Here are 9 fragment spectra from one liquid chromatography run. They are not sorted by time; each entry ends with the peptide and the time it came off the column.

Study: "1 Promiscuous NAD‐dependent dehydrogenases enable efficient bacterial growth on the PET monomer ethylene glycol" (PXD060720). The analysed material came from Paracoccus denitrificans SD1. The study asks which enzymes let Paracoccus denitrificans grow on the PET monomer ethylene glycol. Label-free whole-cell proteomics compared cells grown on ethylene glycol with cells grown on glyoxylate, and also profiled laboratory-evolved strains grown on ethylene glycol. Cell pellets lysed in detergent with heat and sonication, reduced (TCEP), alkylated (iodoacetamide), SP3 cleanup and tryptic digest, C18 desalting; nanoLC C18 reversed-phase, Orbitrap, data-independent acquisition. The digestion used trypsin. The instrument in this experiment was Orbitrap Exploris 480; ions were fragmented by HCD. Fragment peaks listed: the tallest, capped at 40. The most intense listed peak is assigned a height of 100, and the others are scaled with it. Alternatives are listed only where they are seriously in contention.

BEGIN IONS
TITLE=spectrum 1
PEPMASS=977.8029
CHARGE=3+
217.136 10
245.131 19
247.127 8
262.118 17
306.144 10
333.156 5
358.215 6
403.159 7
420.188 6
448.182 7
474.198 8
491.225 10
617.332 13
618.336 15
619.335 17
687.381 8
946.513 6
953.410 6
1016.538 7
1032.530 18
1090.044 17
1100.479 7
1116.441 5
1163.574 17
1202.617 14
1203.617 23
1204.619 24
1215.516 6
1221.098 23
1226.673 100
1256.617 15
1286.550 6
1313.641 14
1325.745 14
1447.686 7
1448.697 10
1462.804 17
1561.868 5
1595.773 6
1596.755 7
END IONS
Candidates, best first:
1) SAFNADFDGDQMAVHVPLSLEAQLEAR, probability 99%
Peak labels: 262.118 internal FN; 306.144 b3; 333.156 internal AFN; 403.159 b4-NH3; 420.188 b4; 448.182 internal FNAD; 474.198 b5-NH3; 491.225 b5; 687.381 y6; 946.513 y17++; 1016.538 y9; 1032.530 y19++; 1090.044 y20++; 1163.574 y21++; 1221.098 y22++; 1226.673 y11; 1256.617 y23++; 1313.641 y24++; 1325.745 y12; 1462.804 y13; 1561.868 y14
tR = 92.9 min

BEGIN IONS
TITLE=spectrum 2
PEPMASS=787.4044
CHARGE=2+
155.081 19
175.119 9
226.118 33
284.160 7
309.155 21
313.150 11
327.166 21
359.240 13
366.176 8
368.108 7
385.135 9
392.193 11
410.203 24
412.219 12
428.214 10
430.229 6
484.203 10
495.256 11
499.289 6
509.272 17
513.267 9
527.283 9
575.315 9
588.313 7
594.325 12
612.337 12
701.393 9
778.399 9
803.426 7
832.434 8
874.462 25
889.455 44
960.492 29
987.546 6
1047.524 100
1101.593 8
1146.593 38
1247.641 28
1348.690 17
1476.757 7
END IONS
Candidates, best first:
1) PGATTVSAGMLNDIAR, probability 99%
Peak labels: 155.081 b2; 175.119 y1; 226.118 b3; 309.155 b4-H2O; 327.166 b4; 359.240 y3; 410.203 b5-H2O; 428.214 b5; 499.289 a6; 509.272 b6-H2O; 527.283 b6; 588.313 y5; 701.393 y6; 778.399 parent-H2O++; 832.434 y7; 889.455 y8; 960.492 y9; 1047.524 y10; 1146.593 y11; 1247.641 y12; 1348.690 y13; 1476.757 y15
tR = 61.0 min

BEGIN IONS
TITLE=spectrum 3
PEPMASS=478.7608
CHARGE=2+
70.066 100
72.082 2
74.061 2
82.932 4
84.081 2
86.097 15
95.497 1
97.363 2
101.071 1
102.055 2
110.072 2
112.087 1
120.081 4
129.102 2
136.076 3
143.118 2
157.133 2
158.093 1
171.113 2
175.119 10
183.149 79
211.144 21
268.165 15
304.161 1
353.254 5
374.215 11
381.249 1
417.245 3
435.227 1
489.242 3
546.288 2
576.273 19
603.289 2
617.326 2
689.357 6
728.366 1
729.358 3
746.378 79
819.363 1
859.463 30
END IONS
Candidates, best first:
1) PLGLSDQAR, probability 99%
Peak labels: 70.066 imm. P; 86.097 imm. L/I; 101.071 imm. Q; 112.087 imm. R-NH3; 143.118 internal LG-CO; 158.093 y1-NH3; 171.113 internal LG; 175.119 y1; 183.149 a2; 211.144 b2; 268.165 b3; 353.254 a4; 374.215 y3; 381.249 b4; 489.242 y4; 576.273 y5; 689.357 y6; 728.366 y7-H2O; 729.358 y7-NH3; 746.378 y7; 859.463 y8
tR = 26.1 min

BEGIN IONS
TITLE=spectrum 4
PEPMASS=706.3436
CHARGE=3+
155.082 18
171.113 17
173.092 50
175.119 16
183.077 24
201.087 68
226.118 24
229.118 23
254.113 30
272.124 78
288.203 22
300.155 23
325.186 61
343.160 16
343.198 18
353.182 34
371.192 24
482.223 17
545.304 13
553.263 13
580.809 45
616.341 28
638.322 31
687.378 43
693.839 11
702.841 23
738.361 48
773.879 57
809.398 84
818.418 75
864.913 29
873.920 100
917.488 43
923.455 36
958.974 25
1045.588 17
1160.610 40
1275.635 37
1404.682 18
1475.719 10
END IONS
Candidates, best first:
1) EAAVEAAAEN(+0.98)DKVMAAQELR, probability 99%
Peak labels: 171.113 internal AV; 173.092 a2; 175.119 y1; 183.077 b2-H2O; 201.087 b2; 229.118 internal VE; 254.113 b3-H2O; 272.124 b3; 288.203 y2; 300.155 internal AVE; 343.160 internal EAAA; 343.198 a4; 353.182 b4-H2O; 371.192 b4; 482.223 b5-H2O; 545.304 y4; 553.263 b6-H2O; 580.809 y10++; 616.341 y5; 638.322 y11++; 687.378 y6; 693.839 y12-H2O++; 702.841 y12++; 738.361 y13++; 773.879 y14++; 809.398 y15++; 818.418 y7; 864.913 y16-H2O++; 873.920 y16++; 917.488 y8; 923.455 y17++; 958.974 y18++; 1045.588 y9; 1160.610 y10; 1275.635 y11; 1404.682 y12; 1475.719 y13
tR = 42.6 min

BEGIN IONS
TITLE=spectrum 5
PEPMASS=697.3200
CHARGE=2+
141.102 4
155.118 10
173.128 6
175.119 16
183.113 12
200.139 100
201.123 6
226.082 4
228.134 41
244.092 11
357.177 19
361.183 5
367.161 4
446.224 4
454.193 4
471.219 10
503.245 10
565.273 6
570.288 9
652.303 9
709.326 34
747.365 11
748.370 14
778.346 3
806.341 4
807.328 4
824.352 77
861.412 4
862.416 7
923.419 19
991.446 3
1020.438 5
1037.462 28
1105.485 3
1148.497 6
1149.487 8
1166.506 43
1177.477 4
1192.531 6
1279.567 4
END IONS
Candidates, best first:
1) NIENVN(+0.98)GSGFADR, probability 99%
Peak labels: 175.119 y1; 200.139 a2; 226.082 internal EN-H2O; 228.134 b2; 244.092 internal EN; 357.177 b3; 361.183 y3; 454.193 b4-NH3; 471.219 b4; 565.273 y5; 570.288 b5; 652.303 y6; 709.326 y7; 806.341 y8-H2O; 807.328 y8-NH3; 824.352 y8; 923.419 y9; 1020.438 y10-NH3; 1037.462 y10; 1148.497 y11-H2O; 1149.487 y11-NH3; 1166.506 y11
tR = 32.2 min

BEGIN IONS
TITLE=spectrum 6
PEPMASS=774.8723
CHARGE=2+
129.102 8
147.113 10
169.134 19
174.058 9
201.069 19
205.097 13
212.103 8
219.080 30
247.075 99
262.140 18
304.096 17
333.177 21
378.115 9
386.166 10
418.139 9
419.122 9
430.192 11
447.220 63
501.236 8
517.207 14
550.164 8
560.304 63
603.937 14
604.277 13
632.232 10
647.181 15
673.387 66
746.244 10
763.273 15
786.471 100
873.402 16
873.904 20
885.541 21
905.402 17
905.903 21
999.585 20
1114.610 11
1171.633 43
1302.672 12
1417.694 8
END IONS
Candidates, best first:
1) MDMGDNVIIINADK, probability 99%
Peak labels: 129.102 y1-H2O; 147.113 y1; 219.080 a2; 247.075 b2; 262.140 y2; 304.096 internal DMG; 333.177 y3; 378.115 b3; 386.166 internal GDNV; 418.139 internal MGDN; 419.122 internal DMGD; 430.192 y4-NH3; 447.220 y4; 550.164 b5; 560.304 y5; 647.181 b6-NH3; 673.387 y6; 746.244 b7-NH3; 763.273 b7; 786.471 y7; 885.541 y8; 999.585 y9; 1114.610 y10; 1171.633 y11; 1302.672 y12; 1417.694 y13
tR = 61.7 min

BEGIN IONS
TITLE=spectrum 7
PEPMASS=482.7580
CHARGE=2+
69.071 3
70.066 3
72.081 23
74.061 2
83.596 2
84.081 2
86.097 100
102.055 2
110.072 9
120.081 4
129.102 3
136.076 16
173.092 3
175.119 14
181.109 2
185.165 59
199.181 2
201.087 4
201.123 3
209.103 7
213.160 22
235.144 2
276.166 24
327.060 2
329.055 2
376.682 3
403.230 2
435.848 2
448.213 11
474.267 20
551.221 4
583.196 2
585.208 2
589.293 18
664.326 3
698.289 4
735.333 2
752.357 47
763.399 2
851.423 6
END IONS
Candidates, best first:
1) IVYN(+0.98)ALDR, probability 99%
Peak labels: 72.081 imm. V; 86.097 imm. L/I; 136.076 imm. Y; 175.119 y1; 185.165 a2; 213.160 b2; 376.682 y6++; 403.230 y3; 474.267 y4; 589.293 y5; 735.333 y6-NH3; 752.357 y6; 851.423 y7
tR = 29.9 min

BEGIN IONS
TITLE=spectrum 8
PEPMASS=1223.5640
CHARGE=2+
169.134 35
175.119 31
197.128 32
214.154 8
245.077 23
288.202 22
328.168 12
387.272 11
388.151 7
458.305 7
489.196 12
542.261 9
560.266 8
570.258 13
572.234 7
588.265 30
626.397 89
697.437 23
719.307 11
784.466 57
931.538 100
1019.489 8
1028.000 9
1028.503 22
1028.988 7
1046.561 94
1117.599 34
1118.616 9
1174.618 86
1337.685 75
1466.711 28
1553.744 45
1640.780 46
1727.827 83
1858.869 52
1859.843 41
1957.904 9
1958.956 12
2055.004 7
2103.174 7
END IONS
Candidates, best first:
1) EDFPVMSSSEYGAN(+0.98)FSAPAAVLR, probability 99%
Peak labels: 169.134 internal PV-CO; 175.119 y1; 197.128 internal PV; 245.077 b2; 288.202 y2; 328.168 internal PVM; 387.272 y3; 458.305 y4; 489.196 b4; 570.258 b5-H2O; 588.265 b5; 626.397 y6; 697.437 y7; 719.307 b6; 784.466 y8; 931.538 y9; 1019.489 y20-NH3++; 1028.000 y20++; 1028.503 y20++ M+1; 1046.561 y10; 1117.599 y11; 1174.618 y12; 1337.685 y13; 1466.711 y14; 1553.744 y15; 1640.780 y16; 1727.827 y17; 1858.869 y18; 1957.904 y19; 2055.004 y20
tR = 86.1 min

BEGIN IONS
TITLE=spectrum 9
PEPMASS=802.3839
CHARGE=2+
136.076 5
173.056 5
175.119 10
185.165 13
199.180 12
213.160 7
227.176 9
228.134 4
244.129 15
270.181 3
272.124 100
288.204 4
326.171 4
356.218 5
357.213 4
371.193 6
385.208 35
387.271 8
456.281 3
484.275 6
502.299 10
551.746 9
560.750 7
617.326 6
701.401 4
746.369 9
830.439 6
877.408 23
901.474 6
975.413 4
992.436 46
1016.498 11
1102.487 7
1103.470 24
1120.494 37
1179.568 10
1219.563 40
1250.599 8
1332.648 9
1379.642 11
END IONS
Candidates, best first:
1) DGVIVQN(+0.98)MEDDVIR, probability 99%
Peak labels: 173.056 b2; 175.119 y1; 185.165 internal VI-CO; 213.160 internal VI; 228.134 internal VQ; 244.129 a3; 270.181 internal GVI; 272.124 b3; 288.204 y2; 357.213 a4; 385.208 b4; 387.271 y3; 456.281 a5; 484.275 b5; 502.299 y4; 551.746 y9-H2O++; 560.750 y9++; 617.326 y5; 746.369 y6; 877.408 y7; 975.413 y8-NH3; 992.436 y8; 1103.470 y9-NH3; 1120.494 y9; 1219.563 y10; 1332.648 y11
tR = 58.8 min